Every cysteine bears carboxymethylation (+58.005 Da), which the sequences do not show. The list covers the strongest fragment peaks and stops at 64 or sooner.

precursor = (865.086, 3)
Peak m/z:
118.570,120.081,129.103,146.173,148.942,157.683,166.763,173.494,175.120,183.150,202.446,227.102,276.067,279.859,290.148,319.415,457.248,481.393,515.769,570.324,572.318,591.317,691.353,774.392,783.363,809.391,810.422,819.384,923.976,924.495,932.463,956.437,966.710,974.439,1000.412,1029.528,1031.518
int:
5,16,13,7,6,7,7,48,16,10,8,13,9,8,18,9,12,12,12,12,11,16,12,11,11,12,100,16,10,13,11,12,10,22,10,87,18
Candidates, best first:
#1 CNELKSPGSPPGPELPIETALDDR - probable, 90%
Modified residues: only the fixed ones | Molecular formula: C110H177N29O41S | Theoretical neutral mass: 2592.2377 Da | Bonds covered: 7 of 23 | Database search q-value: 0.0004 | Species: Homo sapiens
Assigned peaks: {"175.120": "y1", "290.148": "y2", "819.384": "y7", "932.463": "y8", "1029.528": "y9", "810.422": "y15^2+", "276.067": "b2", "974.439": "b9", "227.102": "int PE", "591.317": "int PPGPEL"}

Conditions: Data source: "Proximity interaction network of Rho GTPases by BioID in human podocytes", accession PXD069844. Biological source: Homo sapiens. Protease: trypsin. Analysis was carried out on Orbitrap Fusion.